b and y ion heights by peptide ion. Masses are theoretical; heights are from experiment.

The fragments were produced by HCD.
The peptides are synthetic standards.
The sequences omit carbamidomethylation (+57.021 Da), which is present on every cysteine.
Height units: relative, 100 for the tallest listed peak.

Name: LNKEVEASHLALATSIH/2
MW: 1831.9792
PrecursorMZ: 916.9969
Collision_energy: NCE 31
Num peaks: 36
156.077 100 y1
228.134 6 b2
269.161 15 y2
356.193 10 y3
356.229 5 b3
457.241 12 y4
485.272 24 b4
528.278 16 y5
584.340 12 b5
596.820 7 b11^2+
641.362 10 y6
653.362 6 b12^2+
688.880 7 b13^2+
712.399 13 y7
713.383 9 b6
739.404 6 b14^2+
782.920 2 b15^2+
784.420 5 b7
803.433 18 y15^2+
825.483 10 y8
839.462 3 b16^2+
860.455 7 y16^2+
871.452 3 b8
962.542 12 y9
1008.511 8 b9
1049.574 13 y10
1120.611 12 y11
1121.595 17 b10
1192.632 11 b11
1249.654 20 y12
1305.716 14 b12
1348.722 13 y13
1376.753 7 b13
1477.765 10 y14
1564.833 5 b15
1677.917 7 b16

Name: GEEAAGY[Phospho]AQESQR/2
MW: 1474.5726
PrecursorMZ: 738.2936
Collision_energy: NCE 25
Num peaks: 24
175.119 5 y1
187.071 26 b2
303.178 5 y2
316.114 24 b3
387.151 24 b4
390.210 18 y3
458.188 20 b5
509.703 5 y8^2+
515.210 5 b6
519.252 14 y4
545.222 14 y9^2+
580.740 19 y10^2+
645.262 13 y11^2+
647.311 14 y5
718.348 31 y6
758.239 11 b7
829.276 4 b8
957.335 4 b9
961.378 17 y7
1018.399 100 y8
1086.378 5 b10
1089.436 55 y9
1160.473 18 y10
1289.516 2 y11

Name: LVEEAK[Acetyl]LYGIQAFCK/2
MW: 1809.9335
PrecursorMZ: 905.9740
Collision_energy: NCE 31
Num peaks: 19
147.113 12 y1
213.160 33 b2
307.143 66 y2
342.202 20 b3
454.212 39 y3
471.245 14 b4
525.249 45 y4
542.282 13 b5
653.308 34 y5
712.388 18 b6
766.392 20 y6
823.413 74 y7
825.472 5 b7
986.476 100 y8
1099.560 75 y9
1269.666 43 y10
1340.703 22 y11
1469.746 13 y12
1598.788 7 y13

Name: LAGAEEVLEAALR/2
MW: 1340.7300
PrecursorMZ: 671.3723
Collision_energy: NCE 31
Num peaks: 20
175.119 20 y1
185.128 33 b2
242.150 45 b3
288.203 10 y2
313.187 13 b4
359.240 12 y3
430.277 31 y4
442.230 6 b5
559.320 50 y5
571.272 7 b6
614.830 3 y12^2+
670.341 8 b7
672.404 100 y6
771.472 65 y7
783.425 2 b8
900.515 73 y8
1029.557 69 y9
1100.595 16 y10
1157.616 78 y11
1228.653 19 y12

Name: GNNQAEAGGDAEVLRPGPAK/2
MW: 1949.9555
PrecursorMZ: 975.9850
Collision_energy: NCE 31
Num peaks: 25
172.072 8 b2
286.115 10 b3
315.203 4 y3
414.173 13 b4
469.277 41 y5
485.210 15 b5
614.253 12 b6
625.378 23 y6
669.362 3 y14^2+
685.290 8 b7
733.884 4 y15^2+
738.462 23 y7
769.402 13 y16^2+
833.431 8 y17^2+
837.531 21 y8
890.453 17 y18^2+
966.573 17 y9
1037.610 50 y10
1152.637 17 y11
1209.659 42 y12
1266.680 100 y13
1337.717 90 y14
1466.760 59 y15
1482.693 17 b15
1537.797 39 y16

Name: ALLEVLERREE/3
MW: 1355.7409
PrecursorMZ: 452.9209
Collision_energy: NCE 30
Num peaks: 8
185.128 8 b2
295.156 3 y4^2+
416.220 1 y6^2+
465.754 13 y7^2+
530.275 25 y8^2+
586.817 100 y9^2+
589.305 1 y4
643.359 10 y10^2+

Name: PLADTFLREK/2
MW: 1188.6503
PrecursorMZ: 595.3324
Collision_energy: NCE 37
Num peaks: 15
147.113 5 y1
211.144 43 b2
276.155 1 y2
282.181 10 b3
397.208 10 b4
432.257 7 y3
454.745 2 y7^2+
490.264 6 y8^2+
545.341 8 y4
546.806 4 y9^2+
692.409 14 y5
793.457 55 y6
908.484 34 y7
979.521 100 y8
1092.605 41 y9

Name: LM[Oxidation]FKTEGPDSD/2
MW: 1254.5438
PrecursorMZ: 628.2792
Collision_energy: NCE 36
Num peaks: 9
134.045 31 y1
221.077 100 y2
261.127 66 b2
433.157 20 y4
490.178 46 y5
720.268 16 y7
823.402 11 b7
848.363 13 y8
995.432 58 y9

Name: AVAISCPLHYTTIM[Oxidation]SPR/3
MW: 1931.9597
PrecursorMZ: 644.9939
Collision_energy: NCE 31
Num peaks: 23
171.113 63 b2
175.119 2 y1
242.150 42 b3
355.234 3 b4
359.204 5 y3
506.239 6 y4
561.274 21 y9^2+
617.816 2 y10^2+
619.323 5 y5
657.829 2 b12^2+
666.342 47 y11^2+
720.371 8 y6
746.358 21 y12^2+
789.874 87 y13^2+
821.419 21 y7
846.416 37 y14^2+
881.934 100 y15^2+
931.469 1 y16^2+
984.482 27 y8
1121.541 15 y9
1234.625 3 y10
1331.678 12 y11
1491.708 1 y12

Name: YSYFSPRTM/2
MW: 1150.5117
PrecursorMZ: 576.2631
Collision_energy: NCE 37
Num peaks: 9
150.058 4 y1
251.106 27 y2
407.207 4 y3
414.166 6 b3
504.260 47 y4
591.292 95 y5
738.360 100 y6
901.424 72 y7
988.456 57 y8

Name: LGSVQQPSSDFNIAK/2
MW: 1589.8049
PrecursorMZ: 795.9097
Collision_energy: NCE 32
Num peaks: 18
147.113 8 y1
171.113 8 b2
218.150 11 y2
258.145 20 b3
331.234 5 y3
357.213 7 b4
445.277 9 y4
485.272 8 b5
489.748 7 y9^2+
592.345 13 y5
613.330 7 b6
707.372 4 y6
794.404 6 y7
881.436 7 y8
978.489 100 y9
999.474 2 b10
1106.548 8 y10
1234.606 7 y11